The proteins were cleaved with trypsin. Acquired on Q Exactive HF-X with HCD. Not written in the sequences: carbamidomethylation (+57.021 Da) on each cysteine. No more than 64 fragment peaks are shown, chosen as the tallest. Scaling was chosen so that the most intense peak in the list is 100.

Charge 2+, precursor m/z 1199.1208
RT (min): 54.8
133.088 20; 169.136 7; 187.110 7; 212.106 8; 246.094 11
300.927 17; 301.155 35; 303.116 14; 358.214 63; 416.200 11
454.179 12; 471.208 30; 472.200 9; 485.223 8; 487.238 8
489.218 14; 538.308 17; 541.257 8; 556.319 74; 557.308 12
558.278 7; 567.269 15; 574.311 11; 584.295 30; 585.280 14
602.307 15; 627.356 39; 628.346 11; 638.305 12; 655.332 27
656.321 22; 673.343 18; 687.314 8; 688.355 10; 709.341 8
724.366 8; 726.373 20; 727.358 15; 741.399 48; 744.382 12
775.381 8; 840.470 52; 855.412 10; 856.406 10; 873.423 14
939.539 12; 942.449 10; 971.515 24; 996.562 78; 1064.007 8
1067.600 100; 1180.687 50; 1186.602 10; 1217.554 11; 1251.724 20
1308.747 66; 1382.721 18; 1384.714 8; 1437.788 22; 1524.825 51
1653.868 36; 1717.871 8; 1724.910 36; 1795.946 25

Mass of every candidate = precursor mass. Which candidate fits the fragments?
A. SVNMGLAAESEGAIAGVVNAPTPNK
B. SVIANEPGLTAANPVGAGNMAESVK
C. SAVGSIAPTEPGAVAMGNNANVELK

(A)
Ion matches (b and y): 24 for A, 1 for B and 0 for C.

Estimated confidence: 0.99
Identified fragments: 1067.600: y11; 996.562: y10; 556.319: y5; 1308.747: y14; 358.214: y3; 840.470: y8; 1524.825: y16; 1180.687: y12; 741.399: y7; 627.356: y6; 1653.868: y17; 1724.910: y18; 301.155: b3; 584.295: b6-H2O; 471.208: b5-H2O; 655.332: b7-H2O; 1795.946: y19; 656.321: b7-NH3; 1437.788: y15; 726.373: b8-H2O; 1251.724: y13; 673.343: b7; 538.308: y5-H2O; 727.358: b8-NH3; 602.307: b6; 303.116: int(NMG); 585.280: b6-NH3; 873.423: b9; 489.218: b5; 744.382: b8; 939.539: y9; 1217.554: b13; 246.094: int(NM); 574.311: a6; 416.200: int(NMGL); 942.449: b10-H2O; 856.406: b9-NH3; 855.412: b9-H2O; 212.106: int(PN); 187.110: b2